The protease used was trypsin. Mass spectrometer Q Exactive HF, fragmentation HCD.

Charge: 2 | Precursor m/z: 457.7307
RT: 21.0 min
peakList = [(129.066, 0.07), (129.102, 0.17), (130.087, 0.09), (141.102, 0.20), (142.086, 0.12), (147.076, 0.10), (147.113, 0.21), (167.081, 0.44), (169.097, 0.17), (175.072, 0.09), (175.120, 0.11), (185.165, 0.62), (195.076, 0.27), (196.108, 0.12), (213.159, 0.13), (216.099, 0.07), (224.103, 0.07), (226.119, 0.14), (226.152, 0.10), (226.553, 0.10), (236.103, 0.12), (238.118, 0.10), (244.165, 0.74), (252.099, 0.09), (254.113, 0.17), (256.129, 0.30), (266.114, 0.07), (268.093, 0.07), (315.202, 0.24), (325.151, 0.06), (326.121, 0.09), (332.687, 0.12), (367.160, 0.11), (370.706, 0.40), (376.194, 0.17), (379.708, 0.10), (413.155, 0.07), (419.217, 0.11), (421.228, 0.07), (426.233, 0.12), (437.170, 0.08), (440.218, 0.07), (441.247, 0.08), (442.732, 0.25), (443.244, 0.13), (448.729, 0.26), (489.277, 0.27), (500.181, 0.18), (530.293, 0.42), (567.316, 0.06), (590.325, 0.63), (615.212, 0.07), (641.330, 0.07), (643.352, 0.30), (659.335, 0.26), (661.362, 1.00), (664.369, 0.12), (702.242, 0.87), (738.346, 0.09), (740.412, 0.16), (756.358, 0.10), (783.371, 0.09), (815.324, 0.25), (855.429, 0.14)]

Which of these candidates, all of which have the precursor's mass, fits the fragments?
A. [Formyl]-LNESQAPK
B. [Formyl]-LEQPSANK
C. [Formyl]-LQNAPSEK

Option: A; peptide: [Formyl]-LNESQAPK.

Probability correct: 0.85
Assignments: 129.102 [y(1)-H2O], 130.087 [y(1)-NH3], 142.086 [b(1)], 147.113 [y(1)], 238.118 [b(2)-H2O], 244.165 [y(2)], 256.129 [b(2)], 315.202 [y(3)], 367.160 [b(3)-H2O], 426.233 [y(4)-NH3], 448.729 [parent-H2O^2], 530.293 [y(5)], 641.330 [y(6)-H2O], 659.335 [y(6)], 756.358 [y(7)-NH3]